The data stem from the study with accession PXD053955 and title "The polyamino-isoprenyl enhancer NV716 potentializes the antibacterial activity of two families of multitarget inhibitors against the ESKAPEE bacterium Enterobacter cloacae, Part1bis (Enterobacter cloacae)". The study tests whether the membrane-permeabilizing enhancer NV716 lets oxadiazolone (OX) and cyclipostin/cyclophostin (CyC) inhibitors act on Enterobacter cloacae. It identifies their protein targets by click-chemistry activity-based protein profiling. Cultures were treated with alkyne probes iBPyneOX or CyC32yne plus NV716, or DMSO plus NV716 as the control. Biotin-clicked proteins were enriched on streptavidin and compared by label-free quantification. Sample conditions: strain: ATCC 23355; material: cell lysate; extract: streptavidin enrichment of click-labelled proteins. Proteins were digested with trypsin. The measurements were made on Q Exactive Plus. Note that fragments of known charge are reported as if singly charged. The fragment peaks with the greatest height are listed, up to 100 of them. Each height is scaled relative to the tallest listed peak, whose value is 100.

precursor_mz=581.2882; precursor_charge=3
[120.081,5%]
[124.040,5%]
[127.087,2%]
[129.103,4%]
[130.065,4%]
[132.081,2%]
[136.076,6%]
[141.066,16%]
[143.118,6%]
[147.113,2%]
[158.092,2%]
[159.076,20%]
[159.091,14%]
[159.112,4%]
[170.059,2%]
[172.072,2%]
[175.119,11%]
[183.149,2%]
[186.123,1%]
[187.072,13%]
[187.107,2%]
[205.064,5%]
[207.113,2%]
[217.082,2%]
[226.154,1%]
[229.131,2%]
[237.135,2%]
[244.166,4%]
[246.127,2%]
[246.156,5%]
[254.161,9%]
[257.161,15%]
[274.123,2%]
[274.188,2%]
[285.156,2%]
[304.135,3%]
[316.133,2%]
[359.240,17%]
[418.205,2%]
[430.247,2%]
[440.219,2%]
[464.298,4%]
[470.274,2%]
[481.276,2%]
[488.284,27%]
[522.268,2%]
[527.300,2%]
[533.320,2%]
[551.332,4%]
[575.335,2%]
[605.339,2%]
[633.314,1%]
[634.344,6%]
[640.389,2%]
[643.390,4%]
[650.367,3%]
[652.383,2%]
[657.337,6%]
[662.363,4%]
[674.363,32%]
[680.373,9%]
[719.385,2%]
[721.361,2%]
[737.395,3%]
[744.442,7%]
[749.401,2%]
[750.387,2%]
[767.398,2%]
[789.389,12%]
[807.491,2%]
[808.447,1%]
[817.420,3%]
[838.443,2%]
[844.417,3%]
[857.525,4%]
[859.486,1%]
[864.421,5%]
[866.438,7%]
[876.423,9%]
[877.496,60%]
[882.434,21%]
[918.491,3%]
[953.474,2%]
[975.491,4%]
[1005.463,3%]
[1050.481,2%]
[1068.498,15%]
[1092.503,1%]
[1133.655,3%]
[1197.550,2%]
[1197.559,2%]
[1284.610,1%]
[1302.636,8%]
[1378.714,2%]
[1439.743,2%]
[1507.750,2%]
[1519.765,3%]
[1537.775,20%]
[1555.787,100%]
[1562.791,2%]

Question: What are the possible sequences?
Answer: GEPRPLSESDWEIAR
Reliability: confident
Runners-up: none found

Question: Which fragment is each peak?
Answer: 1555.787 -> y13, 674.363 -> y5, 488.284 -> y4, 1537.775 -> y13-H2O, 159.076 -> a2, 359.240 -> y3, 1068.498 -> b10, 159.091 -> imm(W), 187.072 -> b2, 789.389 -> y6, 175.119 -> y1, 680.373 -> internal PRPLSE, 876.423 -> y7, 254.161 -> internal PR, 1302.636 -> y11, 866.438 -> b8, 657.337 -> y5-NH3, 246.156 -> y2, 551.332 -> internal PRPLS, 464.298 -> internal PRPL, 650.367 -> b6, 737.395 -> b7, 1005.463 -> y8, 721.361 -> y12-NH3++, 1050.481 -> b10-H2O, 217.082 -> internal SE, 838.443 -> a8, 953.474 -> b9, 719.385 -> b7-H2O, 470.274 -> y4-H2O, 158.092 -> y1-NH3, 229.131 -> y2-NH3, 1092.503 -> y9